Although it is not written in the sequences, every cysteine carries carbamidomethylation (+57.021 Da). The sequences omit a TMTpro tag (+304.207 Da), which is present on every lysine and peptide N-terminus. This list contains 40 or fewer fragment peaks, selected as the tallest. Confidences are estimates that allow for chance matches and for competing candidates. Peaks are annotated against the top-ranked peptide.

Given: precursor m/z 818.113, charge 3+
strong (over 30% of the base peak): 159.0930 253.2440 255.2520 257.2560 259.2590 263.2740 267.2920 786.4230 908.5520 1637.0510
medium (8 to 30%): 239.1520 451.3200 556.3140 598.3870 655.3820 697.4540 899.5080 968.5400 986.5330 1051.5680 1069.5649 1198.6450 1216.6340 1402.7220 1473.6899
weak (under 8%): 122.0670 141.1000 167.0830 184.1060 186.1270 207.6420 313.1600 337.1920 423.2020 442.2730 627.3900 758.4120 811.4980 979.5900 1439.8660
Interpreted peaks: y1 = 451.3200, y2 = 598.3870, y3 = 697.4540, y4 = 811.4980, y5 = 908.5520, y6 = 979.5900, b1 = 442.2730, b2 = 556.3140, b3 = 655.3820, b4 = 786.4230, b5 = 899.5080, b6 = 986.5330, b8 = 1216.6340, b9 = 1402.7220, b6-H2O = 968.5400, b7-H2O = 1069.5649, a3 = 627.3900, imm W = 159.0930
Putative peptide: HNVMISTEWAAPNVFK
Estimated confidence: 99%
Intensity explained: 33%; Bond coverage: 14 of 15; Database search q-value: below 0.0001; Precursor neutral mass: 2451.317 Da; Order taken from the database: T7-E8

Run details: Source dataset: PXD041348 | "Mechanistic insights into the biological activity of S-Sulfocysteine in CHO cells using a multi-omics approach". The specimen is from Cricetulus griseus. Recorded for this sample: run type: fraction series; strain: CHO-K1 GS; material: cells; extract: tryptic peptides, high pH reversed-phase fraction; fraction: fraction 4. The proteins had been digested by trypsin. Recorded on timsTOF Pro.